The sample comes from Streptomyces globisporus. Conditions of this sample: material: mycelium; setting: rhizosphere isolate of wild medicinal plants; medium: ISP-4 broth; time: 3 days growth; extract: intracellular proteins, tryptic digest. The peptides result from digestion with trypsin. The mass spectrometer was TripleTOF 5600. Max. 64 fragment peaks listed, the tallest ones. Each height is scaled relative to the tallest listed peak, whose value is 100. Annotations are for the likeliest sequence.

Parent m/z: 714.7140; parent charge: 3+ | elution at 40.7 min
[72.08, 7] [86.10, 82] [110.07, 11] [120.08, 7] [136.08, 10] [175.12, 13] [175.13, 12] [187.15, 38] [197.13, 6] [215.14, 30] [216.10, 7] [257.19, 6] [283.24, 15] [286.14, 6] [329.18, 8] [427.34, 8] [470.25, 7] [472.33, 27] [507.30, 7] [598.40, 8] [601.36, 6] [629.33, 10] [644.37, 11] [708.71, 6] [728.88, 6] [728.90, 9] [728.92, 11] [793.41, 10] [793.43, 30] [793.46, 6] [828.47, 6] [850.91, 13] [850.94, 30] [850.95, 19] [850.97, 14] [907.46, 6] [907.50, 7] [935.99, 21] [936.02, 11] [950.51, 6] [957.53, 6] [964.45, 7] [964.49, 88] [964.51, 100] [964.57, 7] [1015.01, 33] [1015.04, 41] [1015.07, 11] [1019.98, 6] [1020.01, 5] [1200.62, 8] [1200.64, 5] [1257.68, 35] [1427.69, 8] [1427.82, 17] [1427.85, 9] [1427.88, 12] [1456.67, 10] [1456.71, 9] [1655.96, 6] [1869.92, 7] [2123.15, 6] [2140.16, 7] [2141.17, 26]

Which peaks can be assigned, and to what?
{"y1": 175.12, "y4": 472.33, "y6": 644.37, "y9": 957.53, "y13^2": 728.92, "y14^2": 793.43, "y15^2": 850.94, "y16^2": 907.50, "y17^2": 935.99, "y18^2": 964.51, "y19^2": 1015.04, "b2": 215.14, "b4": 329.18, "b2-18": 197.13, "a2": 187.15, "p-18^3": 708.71, "imm(V)": 72.08, "imm(L/I)": 86.10}

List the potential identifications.
LTGGIDEETLREALGDVVVR
Confidence: almost certain, 99%
Close rivals: none